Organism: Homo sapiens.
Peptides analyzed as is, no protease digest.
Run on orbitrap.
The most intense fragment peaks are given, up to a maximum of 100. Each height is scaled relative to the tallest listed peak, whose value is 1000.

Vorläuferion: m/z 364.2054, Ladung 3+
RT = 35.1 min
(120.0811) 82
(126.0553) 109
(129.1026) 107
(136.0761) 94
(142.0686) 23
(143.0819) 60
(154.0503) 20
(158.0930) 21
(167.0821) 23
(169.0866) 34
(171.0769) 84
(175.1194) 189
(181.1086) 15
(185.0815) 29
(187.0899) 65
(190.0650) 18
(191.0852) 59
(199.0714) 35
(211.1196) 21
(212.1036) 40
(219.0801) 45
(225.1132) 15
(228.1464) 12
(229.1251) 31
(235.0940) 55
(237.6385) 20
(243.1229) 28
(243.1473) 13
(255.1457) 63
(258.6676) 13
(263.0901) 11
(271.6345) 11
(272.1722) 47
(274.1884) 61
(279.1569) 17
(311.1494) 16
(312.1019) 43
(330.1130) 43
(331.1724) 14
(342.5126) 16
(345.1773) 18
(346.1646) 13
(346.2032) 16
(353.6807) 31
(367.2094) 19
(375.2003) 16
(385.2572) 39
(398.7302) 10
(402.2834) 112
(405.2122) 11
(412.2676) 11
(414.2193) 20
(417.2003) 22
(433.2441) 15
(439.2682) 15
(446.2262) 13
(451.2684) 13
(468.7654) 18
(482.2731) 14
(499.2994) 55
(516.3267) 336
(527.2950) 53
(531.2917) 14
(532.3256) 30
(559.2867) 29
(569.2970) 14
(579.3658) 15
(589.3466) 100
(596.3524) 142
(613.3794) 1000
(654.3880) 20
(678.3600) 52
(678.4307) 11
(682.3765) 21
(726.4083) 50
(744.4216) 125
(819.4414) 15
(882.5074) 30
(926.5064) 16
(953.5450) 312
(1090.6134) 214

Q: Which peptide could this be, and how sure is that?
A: HARHGFLPR (prob. 0.99)

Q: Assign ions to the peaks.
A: y1 175.1194 | y2 272.1722 | y3 385.2572 | y4 532.3256 | y5 589.3466 | y6 726.4083 | y7 882.5074 | y8 953.5450 | b5 559.2867 | b6(2+) 353.6807 | b7 819.4414 | y1-NH3 158.0930 | y2-NH3 255.1457 | y7-NH3(2+) 433.2441 | y8-NH3(2+) 468.7654 | b4-NH3(2+) 243.1229 | b5-NH3(2+) 271.6345 | a2 181.1086 | a5 531.2917 | immonium F 120.0811
Likely also present: ESMMPNKVR (3+), giving y2 274.1884 | y3 402.2834 | y4 516.3267 | y5 613.3794 | y6 744.4216